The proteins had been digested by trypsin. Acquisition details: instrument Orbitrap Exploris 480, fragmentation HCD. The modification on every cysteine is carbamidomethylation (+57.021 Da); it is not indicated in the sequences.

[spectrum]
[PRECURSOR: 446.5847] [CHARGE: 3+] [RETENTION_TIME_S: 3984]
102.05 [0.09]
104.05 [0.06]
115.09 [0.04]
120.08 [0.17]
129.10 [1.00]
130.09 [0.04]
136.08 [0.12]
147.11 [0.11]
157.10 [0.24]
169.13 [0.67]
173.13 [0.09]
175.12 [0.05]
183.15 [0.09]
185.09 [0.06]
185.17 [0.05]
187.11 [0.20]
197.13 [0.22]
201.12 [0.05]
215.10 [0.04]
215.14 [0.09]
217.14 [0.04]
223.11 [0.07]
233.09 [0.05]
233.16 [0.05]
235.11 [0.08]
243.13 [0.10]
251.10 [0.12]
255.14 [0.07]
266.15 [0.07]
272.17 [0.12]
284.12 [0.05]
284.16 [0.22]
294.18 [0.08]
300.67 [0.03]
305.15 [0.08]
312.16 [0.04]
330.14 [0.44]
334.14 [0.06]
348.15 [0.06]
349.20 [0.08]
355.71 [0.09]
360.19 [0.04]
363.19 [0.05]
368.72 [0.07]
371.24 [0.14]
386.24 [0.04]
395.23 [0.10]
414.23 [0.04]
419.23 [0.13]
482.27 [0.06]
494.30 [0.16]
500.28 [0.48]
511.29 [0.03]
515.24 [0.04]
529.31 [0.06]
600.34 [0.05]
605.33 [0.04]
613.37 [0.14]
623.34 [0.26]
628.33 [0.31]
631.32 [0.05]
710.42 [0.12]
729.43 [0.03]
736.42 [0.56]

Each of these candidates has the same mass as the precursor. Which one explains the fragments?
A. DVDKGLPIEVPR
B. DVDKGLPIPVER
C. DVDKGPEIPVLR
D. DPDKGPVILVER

A, i.e. DVDKGLPIEVPR. Tally of matched b and y ions: 11 for A, 9 for B, 3 for C and 1 for D.

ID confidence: 0.99
Identified fragments:
mz,ion
102.05,E immonium
175.12,y1
187.11,a2
215.10,b2
255.14,y2-NH3
272.17,y2
355.71,y6++
363.19,b7++
371.24,y3
414.23,int DKGL
482.27,y4-H2O
500.28,y4
515.24,b5
600.34,a6
613.37,y5
628.33,b6
710.42,y6
Likely also present: GVLEVTFK/2 at m/z 446.76, with y1 147.11, b2 157.10, y2 294.18, y3 395.23, y4 494.30, y5 623.34, y6 736.42